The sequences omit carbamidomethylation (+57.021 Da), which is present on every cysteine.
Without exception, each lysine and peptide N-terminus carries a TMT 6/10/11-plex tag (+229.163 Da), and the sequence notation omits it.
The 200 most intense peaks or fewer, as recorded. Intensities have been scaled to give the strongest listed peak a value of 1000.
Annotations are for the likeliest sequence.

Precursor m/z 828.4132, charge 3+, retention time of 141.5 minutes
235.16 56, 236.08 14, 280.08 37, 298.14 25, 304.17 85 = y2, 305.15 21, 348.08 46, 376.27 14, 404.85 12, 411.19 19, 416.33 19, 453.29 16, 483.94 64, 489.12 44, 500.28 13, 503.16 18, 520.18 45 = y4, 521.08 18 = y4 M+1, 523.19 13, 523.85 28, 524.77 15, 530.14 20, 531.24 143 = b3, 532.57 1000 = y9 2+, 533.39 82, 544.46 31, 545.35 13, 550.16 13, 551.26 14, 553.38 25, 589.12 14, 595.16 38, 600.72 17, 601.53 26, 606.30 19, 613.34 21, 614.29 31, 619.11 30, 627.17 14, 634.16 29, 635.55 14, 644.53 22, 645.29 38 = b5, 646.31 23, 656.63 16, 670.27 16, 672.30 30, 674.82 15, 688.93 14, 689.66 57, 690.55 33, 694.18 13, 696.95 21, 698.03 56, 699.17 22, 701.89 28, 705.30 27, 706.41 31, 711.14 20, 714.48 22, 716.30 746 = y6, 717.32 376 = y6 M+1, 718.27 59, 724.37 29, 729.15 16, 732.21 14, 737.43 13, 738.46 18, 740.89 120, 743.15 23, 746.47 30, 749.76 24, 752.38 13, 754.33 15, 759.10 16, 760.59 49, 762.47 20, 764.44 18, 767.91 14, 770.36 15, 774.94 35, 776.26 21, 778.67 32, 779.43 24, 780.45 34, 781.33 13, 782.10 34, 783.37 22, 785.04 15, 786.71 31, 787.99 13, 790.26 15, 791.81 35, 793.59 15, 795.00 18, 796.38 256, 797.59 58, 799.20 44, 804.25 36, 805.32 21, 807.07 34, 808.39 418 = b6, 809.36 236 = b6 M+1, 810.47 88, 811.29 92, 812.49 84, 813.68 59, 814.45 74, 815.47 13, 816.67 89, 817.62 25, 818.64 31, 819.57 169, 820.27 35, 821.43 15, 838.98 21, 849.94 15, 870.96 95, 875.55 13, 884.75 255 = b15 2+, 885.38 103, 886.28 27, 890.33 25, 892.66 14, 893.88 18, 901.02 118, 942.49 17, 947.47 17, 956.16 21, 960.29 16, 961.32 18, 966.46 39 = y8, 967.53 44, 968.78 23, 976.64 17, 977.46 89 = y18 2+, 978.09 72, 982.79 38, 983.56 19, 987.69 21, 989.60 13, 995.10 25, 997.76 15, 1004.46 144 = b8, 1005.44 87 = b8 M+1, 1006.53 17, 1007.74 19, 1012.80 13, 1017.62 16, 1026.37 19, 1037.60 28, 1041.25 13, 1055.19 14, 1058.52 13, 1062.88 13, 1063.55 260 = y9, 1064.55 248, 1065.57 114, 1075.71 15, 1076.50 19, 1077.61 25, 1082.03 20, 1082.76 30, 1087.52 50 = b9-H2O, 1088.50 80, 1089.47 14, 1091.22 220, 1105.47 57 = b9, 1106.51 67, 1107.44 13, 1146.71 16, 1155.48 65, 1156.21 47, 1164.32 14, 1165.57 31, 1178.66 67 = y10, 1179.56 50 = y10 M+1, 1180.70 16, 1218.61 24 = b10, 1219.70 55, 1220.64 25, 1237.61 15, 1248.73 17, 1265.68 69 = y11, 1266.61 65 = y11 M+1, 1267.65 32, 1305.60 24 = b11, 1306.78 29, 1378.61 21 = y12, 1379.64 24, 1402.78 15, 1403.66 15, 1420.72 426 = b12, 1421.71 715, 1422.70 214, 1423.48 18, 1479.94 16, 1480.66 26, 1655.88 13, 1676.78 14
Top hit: EGDGGYPVTISDPHLPVSEER
Assignment confidence: confident
Calculated mass: 2482.2179 Da
Mass error: -0.0 ppm
Matched intensity: 42%
Backbone bonds with an ion: 12 of 20
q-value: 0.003
Protein match: Rho guanine nucleotide exchange factor 12 (Arhgef12, Q5BMA6)
Protein's organism: Rattus norvegicus
Order not fixed by the main ion series: E1-D3, P7-V8, H14-L15, P16-V17, S18-E19, E20-R21

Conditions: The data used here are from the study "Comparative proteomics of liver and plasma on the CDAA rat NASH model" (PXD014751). The sample analysed here came from Rattus norvegicus. Sample conditions: strain: Han Wistar (RjHan:WI); time: 12 weeks on diet; diet: CDAA and CSAA animals mixed in one TMT plex. The protease here was trypsin. Fragmentation: CID; instrument: Orbitrap Fusion Lumos. Fragment masses are of low resolution, good to about 0.5 m/z.